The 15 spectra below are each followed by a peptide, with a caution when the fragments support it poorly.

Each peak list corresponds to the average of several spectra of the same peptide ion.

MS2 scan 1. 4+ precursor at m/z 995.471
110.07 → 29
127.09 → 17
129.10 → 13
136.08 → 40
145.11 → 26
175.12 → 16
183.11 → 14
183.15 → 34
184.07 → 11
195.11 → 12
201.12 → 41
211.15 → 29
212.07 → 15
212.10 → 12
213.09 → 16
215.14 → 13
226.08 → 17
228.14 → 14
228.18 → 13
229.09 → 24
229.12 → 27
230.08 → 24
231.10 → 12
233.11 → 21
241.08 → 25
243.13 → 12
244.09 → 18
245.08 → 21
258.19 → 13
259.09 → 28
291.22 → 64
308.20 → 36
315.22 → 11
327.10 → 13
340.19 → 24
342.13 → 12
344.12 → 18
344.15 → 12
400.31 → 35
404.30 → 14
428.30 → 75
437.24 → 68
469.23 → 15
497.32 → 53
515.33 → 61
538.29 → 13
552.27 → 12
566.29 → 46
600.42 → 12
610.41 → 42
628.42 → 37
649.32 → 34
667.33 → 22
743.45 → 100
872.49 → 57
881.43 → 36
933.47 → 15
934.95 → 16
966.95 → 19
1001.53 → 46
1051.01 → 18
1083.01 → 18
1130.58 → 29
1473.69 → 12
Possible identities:
#1 (+144.10)-LGLSIDEEENNDIDLPPLEETVDATDSK(+144.10)M(+15.99)EEVD (prob. 90%)
PTMs: an iTRAQ 4-plex tag on the N-terminus, an iTRAQ 4-plex tag on K28 and oxidation on M29
Annotated peaks:
- y2 +VD, 233.11
- y18^2+, 1083.01
- b1 +(+144.10)-L, 258.19
- b2 +G, 315.22
- b3 +L, 428.30
- b4 +S, 515.33
- b5 +I, 628.42
- b6 +D, 743.45
- b7 +E, 872.49
- b8 +E, 1001.53
- b9 +E, 1130.58
- b12 +NND, 1473.69
- y3-H2O, 344.15
- y7-CH4SO, 933.47
- y18-CH4SO^2+, 1051.01
- b4-H2O, 497.32
- b5-H2O, 610.41
- a3, 400.31
- a5, 600.42
- int. LPP, 308.20
- int. PLE, 340.19
- int. NND, 344.12
- int. PPLE, 437.24
- int. PLEE, 469.23
- int. PPLEE, 566.29
- int. PPLEET, 667.33
- whole tag, 145.11

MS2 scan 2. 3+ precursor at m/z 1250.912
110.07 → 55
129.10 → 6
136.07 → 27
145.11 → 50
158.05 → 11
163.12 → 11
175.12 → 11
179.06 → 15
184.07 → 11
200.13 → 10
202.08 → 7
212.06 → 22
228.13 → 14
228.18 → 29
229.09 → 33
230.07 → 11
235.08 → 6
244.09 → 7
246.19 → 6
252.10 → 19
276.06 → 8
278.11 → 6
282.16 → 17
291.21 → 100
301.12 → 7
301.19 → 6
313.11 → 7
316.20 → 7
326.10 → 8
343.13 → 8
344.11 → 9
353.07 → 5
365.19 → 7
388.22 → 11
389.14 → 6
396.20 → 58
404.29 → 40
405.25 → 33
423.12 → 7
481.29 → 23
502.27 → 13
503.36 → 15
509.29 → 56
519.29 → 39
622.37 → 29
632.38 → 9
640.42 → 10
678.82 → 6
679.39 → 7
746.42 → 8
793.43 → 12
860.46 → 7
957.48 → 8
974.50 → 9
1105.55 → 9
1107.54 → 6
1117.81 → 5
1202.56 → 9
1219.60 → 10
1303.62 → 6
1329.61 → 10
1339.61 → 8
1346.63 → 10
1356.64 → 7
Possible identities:
#1 (+144.10)-HNILGNTTEYNDNNVC(+57.02)DLYHNMNNNINNK(+144.10) (prob. 99%)
PTMs: an iTRAQ 4-plex tag on the N-terminus, carbamidomethylation on C16 and an iTRAQ 4-plex tag on K29
Annotated peaks:
- y1 +K(+144.10), 291.21
- y2 +N, 405.25
- y3 +N, 519.29
- y4 +I, 632.38
- y5 +N, 746.42
- y6 +N, 860.46
- y7 +N, 974.50
- y8 +M, 1105.55
- y9 +N, 1219.60
- y10 +H, 1356.64
- y10^2+, 678.82
- b1 +(+144.10)-H, 282.16
- b2 +N, 396.20
- b3 +I, 509.29
- b4 +L, 622.37
- b5 +G, 679.39
- b6 +N, 793.43
- y2-NH3, 388.22
- y3-NH3, 502.27
- y7-NH3, 957.48
- y9-NH3, 1202.56
- y10-NH3, 1339.61
- b9-NH3, 1107.54
- a3, 481.29
- int. NI-CO, 200.13
- int. ND-CO, 202.08
- int. NI, 228.13
- int. NN, 229.09
- int. ND, 230.07
- int. HN, 252.10
- int. C(+57.02)D, 276.06
- int. YN, 278.11
- int. YH, 301.12
- int. NNN, 343.13
- int. NDN, 344.11
- int. C(+57.02)DL, 389.14
- H immonium, 110.07
- Y immonium, 136.07
- whole tag, 145.11

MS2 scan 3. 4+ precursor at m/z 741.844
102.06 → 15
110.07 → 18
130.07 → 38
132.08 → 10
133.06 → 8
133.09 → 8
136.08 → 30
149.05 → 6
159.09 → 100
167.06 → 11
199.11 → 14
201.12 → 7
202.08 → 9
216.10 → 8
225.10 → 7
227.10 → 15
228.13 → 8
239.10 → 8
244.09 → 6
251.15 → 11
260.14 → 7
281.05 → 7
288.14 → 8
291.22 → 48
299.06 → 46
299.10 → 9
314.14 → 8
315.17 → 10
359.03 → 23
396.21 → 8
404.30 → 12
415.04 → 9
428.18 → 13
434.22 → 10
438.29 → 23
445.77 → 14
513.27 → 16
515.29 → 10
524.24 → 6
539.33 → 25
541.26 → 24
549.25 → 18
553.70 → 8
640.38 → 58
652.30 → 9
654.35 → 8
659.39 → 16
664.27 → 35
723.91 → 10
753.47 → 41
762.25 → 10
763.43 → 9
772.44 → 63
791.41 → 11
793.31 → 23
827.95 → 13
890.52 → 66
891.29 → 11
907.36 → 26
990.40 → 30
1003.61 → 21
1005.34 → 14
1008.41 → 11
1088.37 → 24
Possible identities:
#1 (+144.10)-GYS(+79.97)DDENTWEPESNLIHLTTFK(+144.10) (prob. 99%)
PTMs: an iTRAQ 4-plex tag on the N-terminus, phosphorylation on S3 and an iTRAQ 4-plex tag on K22
Annotated peaks:
- y1 +K(+144.10), 291.22
- y2 +F, 438.29
- y3 +T, 539.33
- y4 +T, 640.38
- y5 +L, 753.47
- y6 +H, 890.52
- y6^2+, 445.77
- y7 +I, 1003.61
- y10^2+ +SNL, 659.39
- y11^2+ +E, 723.91
- y12^2+ +P, 772.44
- y12^3+, 515.29
- b5, 762.25
- b6 +E, 891.29
- b7 +N, 1005.34
- y12-H2O^2+, 763.43
- y13-H2O^2+, 827.95
- b3-H3PO4, 434.22
- b4-H3PO4, 549.25
- b5-H3PO4, 664.27
- b6-H3PO4, 793.31
- b7-H3PO4, 907.36
- b8-H3PO4, 1008.41
- b8-H2O, 1088.37
- int. EP-CO, 199.11
- int. SN, 202.08
- int. NT, 216.10
- int. EP, 227.10
- int. NL, 228.13
- int. EN, 244.09
- int. IH, 251.15
- int. TW-CO, 260.14
- int. TW, 288.14
- int. PES, 314.14
- int. SNL, 315.17
- int. PESN, 428.18
- int. PESNL, 541.26
- int. PESNLI, 654.35
- E immonium, 102.06
- H immonium, 110.07
- Y immonium, 136.08
- W immonium, 159.09

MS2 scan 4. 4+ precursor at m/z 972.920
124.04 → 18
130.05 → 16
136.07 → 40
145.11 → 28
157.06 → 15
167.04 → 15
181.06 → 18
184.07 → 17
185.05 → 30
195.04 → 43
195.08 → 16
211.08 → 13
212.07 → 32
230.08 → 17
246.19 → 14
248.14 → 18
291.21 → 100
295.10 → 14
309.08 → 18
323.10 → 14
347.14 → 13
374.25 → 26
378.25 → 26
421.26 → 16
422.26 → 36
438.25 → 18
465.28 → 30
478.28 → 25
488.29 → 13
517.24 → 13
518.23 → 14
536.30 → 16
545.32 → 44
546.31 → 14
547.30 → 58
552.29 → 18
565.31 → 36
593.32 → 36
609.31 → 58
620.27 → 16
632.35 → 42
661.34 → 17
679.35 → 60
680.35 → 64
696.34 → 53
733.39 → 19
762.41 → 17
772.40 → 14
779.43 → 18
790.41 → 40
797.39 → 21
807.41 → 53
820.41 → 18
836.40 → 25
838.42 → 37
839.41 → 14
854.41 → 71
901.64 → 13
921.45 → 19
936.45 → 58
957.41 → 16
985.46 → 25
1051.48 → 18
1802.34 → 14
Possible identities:
#1 (+144.10)-LYGSNQEDETSTNNNMNNNYVNNEMGTSGNM(+15.99)K(+144.10) (prob. 75%)
#2 (+144.10)-LYGSNQEDETSTNNNMNNNYVNNEM(+15.99)GTSGNMK(+144.10) (prob. 15%)
Too few site-determining ions to place the modification firmly.
Annotated peaks under the best match:
- y1 +K(+144.10), 291.21
- y2 +M(+15.99), 438.25
- y3 +N, 552.29
- y4 +G, 609.31
- y5 +S, 696.34
- y6 +T, 797.39
- y7 +G, 854.41
- y8 +M, 985.46
- b2 +(+144.10)-LY, 421.26
- b3 +G, 478.28
- b4 +S, 565.31
- b5 +N, 679.35
- b6 +Q, 807.41
- b7 +E, 936.45
- b8 +D, 1051.48
- y2-CH4SO, 374.25
- y3-CH4SO, 488.29
- y4-CH4SO, 545.32
- y5-CH4SO, 632.35
- y6-CH4SO, 733.39
- y7-CH4SO, 790.41
- y7-H2O, 836.40
- y8-CH4SO, 921.45
- b4-H2O, 547.30
- b5-H2O, 661.34
- Y immonium, 136.07
- whole tag, 145.11
- y4-CH4SO isotope, 546.31

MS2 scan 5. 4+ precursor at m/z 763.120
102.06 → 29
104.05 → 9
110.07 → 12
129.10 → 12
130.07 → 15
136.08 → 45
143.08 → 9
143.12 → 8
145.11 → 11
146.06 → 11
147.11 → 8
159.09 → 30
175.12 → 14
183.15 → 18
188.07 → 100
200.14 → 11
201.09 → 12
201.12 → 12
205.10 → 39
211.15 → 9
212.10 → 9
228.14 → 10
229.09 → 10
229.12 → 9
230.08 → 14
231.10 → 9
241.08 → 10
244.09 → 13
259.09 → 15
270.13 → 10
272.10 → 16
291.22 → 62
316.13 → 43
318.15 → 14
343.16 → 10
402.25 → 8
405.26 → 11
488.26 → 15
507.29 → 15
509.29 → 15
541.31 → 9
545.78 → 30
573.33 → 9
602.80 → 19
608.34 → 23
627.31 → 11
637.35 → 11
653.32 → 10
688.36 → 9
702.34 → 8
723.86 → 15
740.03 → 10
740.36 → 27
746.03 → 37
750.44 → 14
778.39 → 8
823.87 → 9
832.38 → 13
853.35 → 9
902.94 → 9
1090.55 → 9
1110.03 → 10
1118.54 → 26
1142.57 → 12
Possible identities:
#1 (+144.10)-K(+144.10)NSNTVDS(+79.97)SENVEEVVDNLTSEK(+144.10) (prob. 15%)
#2 (+144.10)-K(+144.10)NSNTVDSS(+79.97)ENVEEVVDNLTSEK(+144.10) (prob. 15%)
#3 (+144.10)-K(+144.10)NSNT(+79.97)VDSSENVEEVVDNLTSEK(+144.10) (prob. 15%)
#4 (+144.10)-K(+144.10)NS(+79.97)NTVDSSENVEEVVDNLTSEK(+144.10) (prob. 10%)
#5 anything else (prob. 45%)
Too few site-determining ions to place the modification firmly.
Annotated peaks under the best match:
- y1 +K(+144.10), 291.22
- y3 +SE, 507.29
- y4 +T, 608.34
- y2-H2O, 402.25
- b11-H3PO4^2+, 723.86
- E immonium, 102.06
- whole tag, 145.11

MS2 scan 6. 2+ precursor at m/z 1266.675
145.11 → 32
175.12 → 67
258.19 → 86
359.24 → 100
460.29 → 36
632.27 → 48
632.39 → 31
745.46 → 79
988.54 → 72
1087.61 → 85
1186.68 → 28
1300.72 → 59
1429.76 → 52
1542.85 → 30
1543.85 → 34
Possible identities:
#1 (+144.10)-LTPGFSGADLENVVNEATILATR (prob. 99%)
PTMs: an iTRAQ 4-plex tag on the N-terminus
Annotated peaks:
- y1 +R, 175.12
- y4 +LAT, 460.29
- y7 +ATI, 745.46
- y9 +NE, 988.54
- y10 +V, 1087.61
- y11 +V, 1186.68
- y12 +N, 1300.72
- y13 +E, 1429.76
- y14 +L, 1542.85
- b1 +(+144.10)-L, 258.19
- b2 +T, 359.24
- whole tag, 145.11
- y14 isotope, 1543.85

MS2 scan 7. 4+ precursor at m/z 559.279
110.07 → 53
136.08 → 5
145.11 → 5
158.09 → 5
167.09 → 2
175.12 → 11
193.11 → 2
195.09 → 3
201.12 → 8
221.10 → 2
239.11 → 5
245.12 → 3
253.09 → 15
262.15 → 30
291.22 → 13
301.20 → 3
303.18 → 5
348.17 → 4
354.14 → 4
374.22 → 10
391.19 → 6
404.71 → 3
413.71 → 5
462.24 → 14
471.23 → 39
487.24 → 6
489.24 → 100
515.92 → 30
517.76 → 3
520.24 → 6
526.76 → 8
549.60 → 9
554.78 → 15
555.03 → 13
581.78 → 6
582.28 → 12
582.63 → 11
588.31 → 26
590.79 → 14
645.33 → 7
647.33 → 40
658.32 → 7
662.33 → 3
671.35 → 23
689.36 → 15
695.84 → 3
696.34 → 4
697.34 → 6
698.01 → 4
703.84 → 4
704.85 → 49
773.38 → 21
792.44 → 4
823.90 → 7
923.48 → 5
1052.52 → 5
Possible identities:
#1 (+144.10)-GTADVTHDLQEMK(+144.10)EESR (prob. 99%)
PTMs: an iTRAQ 4-plex tag on the N-terminus and an iTRAQ 4-plex tag on K13
Annotated peaks:
- y1 +R, 175.12
- y2 +S, 262.15
- y3 +E, 391.19
- y4 +E, 520.24
- y5 +K(+144.10), 792.44
- y6 +M, 923.48
- y6^2+, 462.24
- y7 +E, 1052.52
- y7^2+, 526.76
- y8^2+ +Q, 590.79
- y9^2+ +L, 647.33
- y10^2+ +D, 704.85
- y11^2+ +H, 773.38
- y11^3+, 515.92
- y12^2+ +T, 823.90
- y12^3+, 549.60
- y13^3+ +V, 582.63
- b2 +(+144.10)-GT, 303.18
- b3 +A, 374.22
- b4 +D, 489.24
- b5 +V, 588.31
- b6 +T, 689.36
- b7^2+ +H, 413.71
- b8^2+ +D, 471.23
- b15^3+, 658.32
- y1-NH3, 158.09
- y2-NH3, 245.12
- y7-H2O^2+, 517.76
- y8-H2O^2+, 581.78
- y8-NH3^2+, 582.28
- y10-H2O^2+, 695.84
- y10-NH3^2+, 696.34
- b6-H2O, 671.35
- b7-H2O^2+, 404.71
- p-H2O^4+, 554.78
- p-NH3^4+, 555.03
- int. VT, 201.12
- int. TH-H2O, 221.10
- int. TH, 239.11
- int. HD, 253.09
- int. THD, 354.14
- int. EMK(+144.10)E, 662.33
- H immonium, 110.07
- whole tag, 145.11

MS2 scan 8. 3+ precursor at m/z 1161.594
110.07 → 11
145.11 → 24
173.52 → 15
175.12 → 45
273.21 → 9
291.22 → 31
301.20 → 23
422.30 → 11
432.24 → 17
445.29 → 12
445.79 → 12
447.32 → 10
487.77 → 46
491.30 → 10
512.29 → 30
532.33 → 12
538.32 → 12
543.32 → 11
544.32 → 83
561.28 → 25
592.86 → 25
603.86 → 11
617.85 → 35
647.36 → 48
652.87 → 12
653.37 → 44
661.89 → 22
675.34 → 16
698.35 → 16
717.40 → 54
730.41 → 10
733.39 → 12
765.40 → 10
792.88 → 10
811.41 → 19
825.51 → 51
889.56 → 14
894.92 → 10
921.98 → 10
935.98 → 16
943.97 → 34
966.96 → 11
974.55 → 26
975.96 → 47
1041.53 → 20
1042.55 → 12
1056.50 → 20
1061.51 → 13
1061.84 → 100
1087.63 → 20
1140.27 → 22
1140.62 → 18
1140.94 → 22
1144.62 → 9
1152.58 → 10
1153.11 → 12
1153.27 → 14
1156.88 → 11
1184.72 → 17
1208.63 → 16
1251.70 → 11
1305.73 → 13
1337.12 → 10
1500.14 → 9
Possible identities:
#1 (+144.10)-K(+144.10)EELGELFAQVPSM(+15.99)GEEGGDADLSIEK(+144.10)R (prob. 90%)
PTMs: an iTRAQ 4-plex tag on the N-terminus, an iTRAQ 4-plex tag on K1, oxidation on M14 and an iTRAQ 4-plex tag on K27
Annotated peaks:
- y1 +R, 175.12
- y2 +K(+144.10), 447.32
- y6, 889.56
- y6^2+, 445.29
- y8^2+ +AD, 538.32
- y17^2+, 975.96
- b6, 974.55
- b6^2+, 487.77
- b7 +L, 1087.63
- b7^2+, 544.32
- b8^2+ +F, 617.85
- b9 +A, 1305.73
- b9^2+, 653.37
- b10^2+ +Q, 717.40
- y17-CH4SO^2+, 943.97
- y17-H2O^2+, 966.96
- p-CH4SO^3+, 1140.27
- whole tag, 145.11
- y6^2+ isotope, 445.79
- p-CH4SO^3+ isotope, 1140.62

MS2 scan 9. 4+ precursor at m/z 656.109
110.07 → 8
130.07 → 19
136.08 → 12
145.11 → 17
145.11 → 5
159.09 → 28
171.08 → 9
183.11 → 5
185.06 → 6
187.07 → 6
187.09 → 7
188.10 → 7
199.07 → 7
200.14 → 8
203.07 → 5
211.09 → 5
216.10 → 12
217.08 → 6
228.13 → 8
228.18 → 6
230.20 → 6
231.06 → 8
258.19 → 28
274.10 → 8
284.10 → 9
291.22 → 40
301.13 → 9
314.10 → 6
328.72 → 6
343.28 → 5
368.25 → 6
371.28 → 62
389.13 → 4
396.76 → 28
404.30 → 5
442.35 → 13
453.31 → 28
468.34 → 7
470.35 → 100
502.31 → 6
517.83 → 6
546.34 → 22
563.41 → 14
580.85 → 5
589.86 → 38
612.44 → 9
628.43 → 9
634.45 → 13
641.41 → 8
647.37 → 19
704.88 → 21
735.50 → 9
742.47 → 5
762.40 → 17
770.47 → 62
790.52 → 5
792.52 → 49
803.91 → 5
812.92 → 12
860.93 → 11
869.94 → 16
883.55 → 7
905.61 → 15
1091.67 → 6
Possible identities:
#1 (+144.10)-LIVWNINTDDDSGEIGTAK(+144.10)K(+144.10) (prob. 99%)
PTMs: an iTRAQ 4-plex tag on the N-terminus, an iTRAQ 4-plex tag on K19 and an iTRAQ 4-plex tag on K20
Annotated peaks:
- y1 +K(+144.10), 291.22
- y2 +K(+144.10), 563.41
- y3 +A, 634.45
- y4 +T, 735.50
- y4^2+, 368.25
- y5 +G, 792.52
- y5^2+, 396.76
- y6 +I, 905.61
- y6^2+, 453.31
- y7^2+ +E, 517.83
- y8 +G, 1091.67
- y8^2+, 546.34
- y9^2+ +S, 589.86
- y10^2+ +D, 647.37
- y11^2+ +D, 704.88
- y12^2+ +D, 762.40
- y13^2+ +T, 812.92
- y14^2+ +N, 869.94
- b1 +(+144.10)-L, 258.19
- b2 +I, 371.28
- b3 +V, 470.35
- b5 +WN, 770.47
- b6 +I, 883.55
- y9-H2O^2+, 580.85
- y13-H2O^2+, 803.91
- y14-H2O^2+, 860.93
- a1, 230.20
- a2, 343.28
- a3, 442.35
- a5, 742.47
- int. DS-H2O, 185.06
- int. GE, 187.07
- int. NT-CO, 188.10
- int. TD-H2O, 199.07
- int. NI-CO, 200.14
- int. DS, 203.07
- int. NT, 216.10
- int. TD, 217.08
- int. NI, 228.13
- int. DD, 231.06
- int. SGE, 274.10
- int. WN, 301.13
- int. DSGE, 389.13
- int. GTAK(+144.10), 502.31
- W immonium, 159.09
- whole tag, 145.11

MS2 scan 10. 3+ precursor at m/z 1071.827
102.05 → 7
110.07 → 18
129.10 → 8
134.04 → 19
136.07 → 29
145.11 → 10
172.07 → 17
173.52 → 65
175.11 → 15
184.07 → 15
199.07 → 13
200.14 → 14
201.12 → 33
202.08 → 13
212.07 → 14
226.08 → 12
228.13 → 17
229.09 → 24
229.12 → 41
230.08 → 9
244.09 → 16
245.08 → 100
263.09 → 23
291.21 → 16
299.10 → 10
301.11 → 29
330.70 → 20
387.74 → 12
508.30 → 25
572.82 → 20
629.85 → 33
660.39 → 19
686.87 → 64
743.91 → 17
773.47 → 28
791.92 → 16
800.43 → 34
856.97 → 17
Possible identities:
#1 (+144.10)-K(+144.10)NELLEENNLNINDSNES(+79.97)INGEVED (prob. 50%)
#2 (+144.10)-K(+144.10)NELLEENNLNINDS(+79.97)NESINGEVED (prob. 40%)
Too few site-determining ions to place the modification firmly.
Annotated peaks under the best match:
- y1 +D, 134.04
- y2 +E, 263.09
- b3 +(+144.10)-K(+144.10)NE, 660.39
- b3^2+, 330.70
- b4 +L, 773.47
- b6^2+ +LE, 508.30
- b7^2+ +E, 572.82
- b8^2+ +N, 629.85
- b9^2+ +N, 686.87
- b11^2+ +LN, 800.43
- b12^2+ +I, 856.97
- y2-H2O, 245.08
- b11-NH3^2+, 791.92
- int. NG, 172.07
- int. SN-H2O, 184.07
- int. NL-CO, 200.14
- int. EV-CO, 201.12
- int. SN, 202.08
- int. NE-H2O, 226.08
- int. NL, 228.13
- int. NN, 229.09
- int. EV, 229.12
- int. ND, 230.08
- int. NE, 244.09
- int. NGE, 301.11
- E immonium, 102.05
- whole tag, 145.11

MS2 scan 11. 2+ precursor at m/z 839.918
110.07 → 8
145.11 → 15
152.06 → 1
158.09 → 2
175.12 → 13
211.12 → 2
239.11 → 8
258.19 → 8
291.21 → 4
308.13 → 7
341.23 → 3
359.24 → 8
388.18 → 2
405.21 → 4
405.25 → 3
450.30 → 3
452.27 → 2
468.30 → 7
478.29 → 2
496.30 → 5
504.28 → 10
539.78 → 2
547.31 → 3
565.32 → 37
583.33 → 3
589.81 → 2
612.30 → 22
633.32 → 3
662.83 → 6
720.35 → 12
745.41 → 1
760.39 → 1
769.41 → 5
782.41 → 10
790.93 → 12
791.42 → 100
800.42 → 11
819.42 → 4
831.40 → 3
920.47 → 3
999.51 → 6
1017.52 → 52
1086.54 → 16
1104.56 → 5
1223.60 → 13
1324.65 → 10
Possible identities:
#1 (+144.10)-ITHSPTVS(+79.97)QVTER (prob. 70%)
#2 (+144.10)-ITHS(+79.97)PTVSQVTER (prob. 25%)
#3 (+144.10)-ITHSPT(+79.97)VSQVTER (prob. 5%)
Too few site-determining ions to place the modification firmly.
Annotated peaks under the best match:
- y1 +R, 175.12
- y3 +TE, 405.21
- y4 +V, 504.28
- b1 +(+144.10)-I, 258.19
- b2 +T, 359.24
- b3 +H, 496.30
- b4 +S, 583.33
- y1-NH3, 158.09
- y3-NH3, 388.18
- y7-H3PO4, 800.42
- b2-H2O, 341.23
- b3-H2O, 478.29
- b4-H2O, 565.32
- a3, 468.30
- p-H3PO4^2+, 790.93
- p-NH3^2+, 831.40
- H immonium, 110.07
- whole tag, 145.11

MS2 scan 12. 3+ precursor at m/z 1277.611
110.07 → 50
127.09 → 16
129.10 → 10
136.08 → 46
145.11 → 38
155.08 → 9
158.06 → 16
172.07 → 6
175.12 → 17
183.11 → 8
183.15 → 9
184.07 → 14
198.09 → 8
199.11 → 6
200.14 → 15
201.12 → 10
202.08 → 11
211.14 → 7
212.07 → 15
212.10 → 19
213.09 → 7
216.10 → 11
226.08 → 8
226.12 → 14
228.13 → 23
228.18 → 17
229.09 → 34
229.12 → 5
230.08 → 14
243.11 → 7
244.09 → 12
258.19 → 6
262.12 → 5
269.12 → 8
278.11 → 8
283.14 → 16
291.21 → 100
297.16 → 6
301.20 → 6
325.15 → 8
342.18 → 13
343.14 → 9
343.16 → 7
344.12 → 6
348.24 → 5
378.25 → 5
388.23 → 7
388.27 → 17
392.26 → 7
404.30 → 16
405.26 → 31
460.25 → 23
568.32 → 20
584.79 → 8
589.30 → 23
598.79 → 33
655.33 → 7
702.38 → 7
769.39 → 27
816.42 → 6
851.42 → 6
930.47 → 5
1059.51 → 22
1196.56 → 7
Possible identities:
#1 (+144.10)-ISDEINNEHILDYINNIDNINNNM(+15.99)NYYNK(+144.10) (prob. 90%)
PTMs: an iTRAQ 4-plex tag on the N-terminus, oxidation on M24 and an iTRAQ 4-plex tag on K29
Annotated peaks:
- y1 +K(+144.10), 291.21
- y2 +N, 405.26
- y3 +Y, 568.32
- b1 +(+144.10)-I, 258.19
- b3 +SD, 460.25
- b4 +E, 589.30
- b5 +I, 702.38
- b6 +N, 816.42
- b7 +N, 930.47
- b8 +E, 1059.51
- b9 +H, 1196.56
- b9^2+, 598.79
- b10^2+ +I, 655.33
- b12^2+ +LD, 769.39
- y2-NH3, 388.23
- int. IN-CO, 200.14
- int. LD-CO, 201.12
- int. DN-CO, 202.08
- int. NE-CO, 216.10
- int. NE-H2O, 226.08
- int. IN, 228.13
- int. NN, 229.09
- int. LD, 229.12
- int. DN, 230.08
- int. NE, 244.09
- int. NY, 278.11
- int. INN, 342.18
- int. NNN, 343.14
- int. NID, 343.16
- H immonium, 110.07
- Y immonium, 136.08
- whole tag, 145.11

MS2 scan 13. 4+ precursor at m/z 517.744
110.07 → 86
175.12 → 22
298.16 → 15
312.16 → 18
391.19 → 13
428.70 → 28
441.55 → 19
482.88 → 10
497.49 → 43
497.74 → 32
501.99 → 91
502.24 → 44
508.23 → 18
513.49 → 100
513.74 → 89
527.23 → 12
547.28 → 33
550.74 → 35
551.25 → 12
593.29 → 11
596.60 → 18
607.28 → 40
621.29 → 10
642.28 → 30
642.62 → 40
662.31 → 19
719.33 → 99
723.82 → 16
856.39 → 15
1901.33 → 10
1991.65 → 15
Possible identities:
#1 (+144.10)-HGFHTM(+15.99)NNLHGDGVSER (prob. 90%)
PTMs: an iTRAQ 4-plex tag on the N-terminus and oxidation on M6
Annotated peaks:
- y1 +R, 175.12
- y3 +SE, 391.19
- y5 +GV, 547.28
- y6 +D, 662.31
- y7 +G, 719.33
- y8 +H, 856.39
- y8^2+, 428.70
- b4^2+, 312.16
- p-NH3^4+, 513.49
- H immonium, 110.07
- p-NH3^4+ isotope, 513.74

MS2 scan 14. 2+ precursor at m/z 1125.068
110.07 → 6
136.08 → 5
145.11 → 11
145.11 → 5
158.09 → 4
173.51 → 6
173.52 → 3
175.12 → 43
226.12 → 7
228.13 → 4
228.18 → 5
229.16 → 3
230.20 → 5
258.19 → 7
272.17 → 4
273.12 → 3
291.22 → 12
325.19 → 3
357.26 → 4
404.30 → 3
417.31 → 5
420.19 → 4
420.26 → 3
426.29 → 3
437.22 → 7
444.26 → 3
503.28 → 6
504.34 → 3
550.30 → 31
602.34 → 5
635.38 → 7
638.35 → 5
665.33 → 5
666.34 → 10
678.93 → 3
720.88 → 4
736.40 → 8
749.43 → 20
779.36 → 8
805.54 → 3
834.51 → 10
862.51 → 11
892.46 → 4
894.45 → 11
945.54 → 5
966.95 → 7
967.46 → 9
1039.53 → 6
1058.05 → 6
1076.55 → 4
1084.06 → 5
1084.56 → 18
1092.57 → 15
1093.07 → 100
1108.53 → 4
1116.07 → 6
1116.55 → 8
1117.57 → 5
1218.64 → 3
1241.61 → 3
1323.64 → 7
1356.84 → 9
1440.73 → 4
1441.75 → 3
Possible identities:
#1 (+144.10)-K(+144.10)SMNIM(+15.99)NSFINDIFDR (prob. 99%)
PTMs: an iTRAQ 4-plex tag on the N-terminus, an iTRAQ 4-plex tag on K1 and oxidation on M6
Annotated peaks:
- y1 +R, 175.12
- y3 +FD, 437.22
- y4 +I, 550.30
- y5 +D, 665.33
- y7 +IN, 892.46
- y8 +F, 1039.53
- b1 +(+144.10)-K(+144.10), 417.31
- b2 +S, 504.34
- b3 +M, 635.38
- b4 +N, 749.43
- b5 +I, 862.51
- y1-NH3, 158.09
- y2-NH3, 273.12
- y3-NH3, 420.19
- y11-CH4SO, 1323.64
- b6-CH4SO, 945.54
- a5, 834.51
- p-CH4SO^2+, 1093.07
- p-H2O^2+, 1116.07
- p-NH3^2+, 1116.55
- whole tag, 145.11

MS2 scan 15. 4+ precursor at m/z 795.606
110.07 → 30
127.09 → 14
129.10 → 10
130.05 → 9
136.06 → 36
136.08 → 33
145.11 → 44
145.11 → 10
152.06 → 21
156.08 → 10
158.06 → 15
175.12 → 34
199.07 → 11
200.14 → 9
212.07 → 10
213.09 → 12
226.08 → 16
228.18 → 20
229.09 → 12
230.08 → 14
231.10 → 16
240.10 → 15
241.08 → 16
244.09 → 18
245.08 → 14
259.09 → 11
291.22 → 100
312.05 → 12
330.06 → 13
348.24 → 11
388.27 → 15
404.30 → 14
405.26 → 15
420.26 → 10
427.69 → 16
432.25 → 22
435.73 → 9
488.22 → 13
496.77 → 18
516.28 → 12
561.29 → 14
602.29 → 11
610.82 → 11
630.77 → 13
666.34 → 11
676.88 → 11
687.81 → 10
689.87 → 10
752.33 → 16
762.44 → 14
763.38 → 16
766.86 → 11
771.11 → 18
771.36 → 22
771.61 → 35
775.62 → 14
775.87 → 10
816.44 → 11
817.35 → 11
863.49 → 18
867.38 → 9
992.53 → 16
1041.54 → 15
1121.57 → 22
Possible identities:
#1 (+144.10)-LEEERS(+79.97)NTC(+57.02)EETEQVEETSNNK(+144.10)R (prob. 90%)
#2 (+144.10)-LEEERSNT(+79.97)C(+57.02)EETEQVEETSNNK(+144.10)R (prob. 5%)
Too few site-determining ions to place the modification firmly.
PTMs: an iTRAQ 4-plex tag on the N-terminus, phosphorylation on S6, carbamidomethylation on C9 and an iTRAQ 4-plex tag on K22
Annotated peaks under the best match:
- y1 +R, 175.12
- y5, 762.44
- y6 +T, 863.49
- y6^2+, 432.25
- y7 +E, 992.53
- y7^2+, 496.77
- y8 +E, 1121.57
- y8^2+, 561.29
- y9^2+ +V, 610.82
- b3 +(+144.10)-LEE, 516.28
- y10-NH3^2+, 666.34
- b6-H3PO4^2+, 435.73
- b10-H3PO4^2+, 687.81
- b11-H3PO4^2+, 752.33
- b13-H3PO4^2+, 867.38
- p-H3PO4^4+, 771.11
- whole tag, 145.11
- p-H3PO4^4+ isotope, 771.36
- p-H3PO4^4+ 2nd isotope, 771.61

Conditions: Sampled organism(s): Plasmodium falciparum. These are HCD spectra.